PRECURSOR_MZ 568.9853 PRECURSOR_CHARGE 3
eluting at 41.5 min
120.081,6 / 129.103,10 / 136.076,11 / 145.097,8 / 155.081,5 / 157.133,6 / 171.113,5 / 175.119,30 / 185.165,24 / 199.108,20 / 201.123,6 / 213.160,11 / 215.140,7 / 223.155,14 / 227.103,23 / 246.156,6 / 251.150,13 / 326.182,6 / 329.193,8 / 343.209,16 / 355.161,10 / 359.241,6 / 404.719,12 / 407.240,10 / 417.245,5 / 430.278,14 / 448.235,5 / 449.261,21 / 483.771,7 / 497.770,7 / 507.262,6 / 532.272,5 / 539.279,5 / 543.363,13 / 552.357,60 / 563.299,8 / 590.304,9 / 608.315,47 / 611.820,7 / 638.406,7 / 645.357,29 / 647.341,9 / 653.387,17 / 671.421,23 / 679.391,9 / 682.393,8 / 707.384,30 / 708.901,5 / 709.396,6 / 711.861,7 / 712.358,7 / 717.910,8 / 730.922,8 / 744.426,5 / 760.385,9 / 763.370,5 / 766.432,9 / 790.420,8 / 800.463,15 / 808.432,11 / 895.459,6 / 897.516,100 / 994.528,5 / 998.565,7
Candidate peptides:
1. HIGVSNVTPEQLALAR [very strong, 99%]
Molecular formula: C74H125N23O23; Error: +1.3 ppm; Intensity explained: 55%; Bond coverage: 12 of 15; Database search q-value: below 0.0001; From protein: Oxidoreductase (FRAAL4777, Q0RGG9); Position in protein: 164-179; Precursor neutral mass: 1703.934 Da
What each peak is:
120.081,6 unknown / 129.103,10 unknown / 136.076,11 unknown / 145.097,8 unknown / 155.081,5 unknown / 157.133,6 unknown / 171.113,5 int IG / 175.119,30 y_1 / 185.165,24 unknown / 199.108,20 int TP / 201.123,6 int VT / 213.160,11 unknown / 215.140,7 unknown / 223.155,14 a_2 / 227.103,23 int PE / 246.156,6 y_2 / 251.150,13 b_2 / 326.182,6 unknown / 329.193,8 unknown / 343.209,16 unknown / 355.161,10 int PEQ / 359.241,6 y_3 / 404.719,12 b_8(2+) / 407.240,10 b_4 / 417.245,5 unknown / 430.278,14 y_4 / 448.235,5 unknown / 449.261,21 y_8(2+) / 483.771,7 unknown / 497.770,7 unknown / 507.262,6 unknown / 532.272,5 unknown / 539.279,5 int PEQLA / 543.363,13 y_5 / 552.357,60 unknown / 563.299,8 unknown / 590.304,9 b_6-18 / 608.315,47 b_6 / 611.820,7 unknown / 638.406,7 unknown / 645.357,29 unknown / 647.341,9 unknown / 653.387,17 unknown / 671.421,23 y_6 / 679.391,9 a_7 / 682.393,8 unknown / 707.384,30 b_7 / 708.901,5 unknown / 709.396,6 unknown / 711.861,7 unknown / 712.358,7 unknown / 717.910,8 unknown / 730.922,8 unknown / 744.426,5 unknown / 760.385,9 unknown / 763.370,5 unknown / 766.432,9 unknown / 790.420,8 b_8-18 / 800.463,15 y_7 / 808.432,11 b_8 / 895.459,6 unknown / 897.516,100 y_8 / 994.528,5 unknown / 998.565,7 y_9

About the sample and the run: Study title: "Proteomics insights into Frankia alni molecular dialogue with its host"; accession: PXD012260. The sample was taken from Frankia alni ACN14a. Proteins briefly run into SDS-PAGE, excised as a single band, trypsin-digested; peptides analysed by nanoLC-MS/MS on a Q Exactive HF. Digest: trypsin.